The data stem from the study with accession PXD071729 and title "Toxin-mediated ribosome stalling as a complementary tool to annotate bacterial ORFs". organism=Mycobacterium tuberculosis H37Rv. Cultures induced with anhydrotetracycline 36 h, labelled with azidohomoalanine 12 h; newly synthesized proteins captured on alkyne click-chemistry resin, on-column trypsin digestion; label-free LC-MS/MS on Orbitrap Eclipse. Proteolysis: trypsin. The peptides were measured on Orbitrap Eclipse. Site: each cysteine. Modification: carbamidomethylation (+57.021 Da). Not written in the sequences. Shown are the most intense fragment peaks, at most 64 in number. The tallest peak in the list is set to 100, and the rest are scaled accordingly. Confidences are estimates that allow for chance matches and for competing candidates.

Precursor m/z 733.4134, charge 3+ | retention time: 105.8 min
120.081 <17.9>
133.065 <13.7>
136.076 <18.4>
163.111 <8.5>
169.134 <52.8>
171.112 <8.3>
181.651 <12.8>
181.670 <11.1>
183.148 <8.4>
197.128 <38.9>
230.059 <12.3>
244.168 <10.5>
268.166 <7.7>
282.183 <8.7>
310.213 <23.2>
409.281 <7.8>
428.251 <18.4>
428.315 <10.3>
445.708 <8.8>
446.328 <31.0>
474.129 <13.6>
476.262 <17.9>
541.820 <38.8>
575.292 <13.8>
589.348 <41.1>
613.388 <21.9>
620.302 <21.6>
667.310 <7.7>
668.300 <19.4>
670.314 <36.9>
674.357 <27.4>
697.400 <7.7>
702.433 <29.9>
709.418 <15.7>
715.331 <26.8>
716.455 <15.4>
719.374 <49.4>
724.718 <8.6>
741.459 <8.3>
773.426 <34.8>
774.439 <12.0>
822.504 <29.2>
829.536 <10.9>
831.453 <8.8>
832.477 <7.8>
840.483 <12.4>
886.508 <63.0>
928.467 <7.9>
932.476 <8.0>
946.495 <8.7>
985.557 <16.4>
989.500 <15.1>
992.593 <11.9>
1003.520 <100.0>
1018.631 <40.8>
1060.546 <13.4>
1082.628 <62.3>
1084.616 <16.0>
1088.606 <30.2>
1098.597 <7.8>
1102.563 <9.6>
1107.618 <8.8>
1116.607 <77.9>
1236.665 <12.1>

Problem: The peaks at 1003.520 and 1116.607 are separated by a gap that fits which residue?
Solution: Observed difference: 113.087. Matching residue: leucine or isoleucine (L/I). Residue mass: 113.084.

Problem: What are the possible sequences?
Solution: HGPIALIEDGLPVIVVM[Oxidation]PSPK
Posterior probability: 99%

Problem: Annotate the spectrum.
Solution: 169.134: internal PV-CO | 171.112: internal GL | 197.128: internal PV | 244.168: y2 | 268.166: internal GPI | 282.183: internal PIA | 310.213: internal LPV | 409.281: internal PVIV | 428.251: y4 | 476.262: b5 | 541.820: y10 2+ | 575.292: y5 | 589.348: b6 | 674.357: y6 | 702.433: b7 | 773.426: y7 | 822.504: y8-CH4SO | 886.508: y8 | 946.495: b9 | 1003.520: b10 | 1018.631: y10-CH4SO | 1082.628: y10 | 1088.606: a11 | 1098.597: b11-H2O | 1116.607: b11

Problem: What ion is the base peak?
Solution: The ion b10 gives the peak at m/z 1003.520; it corresponds to the first 10 residues (HGPIALIEDG), charge 1+.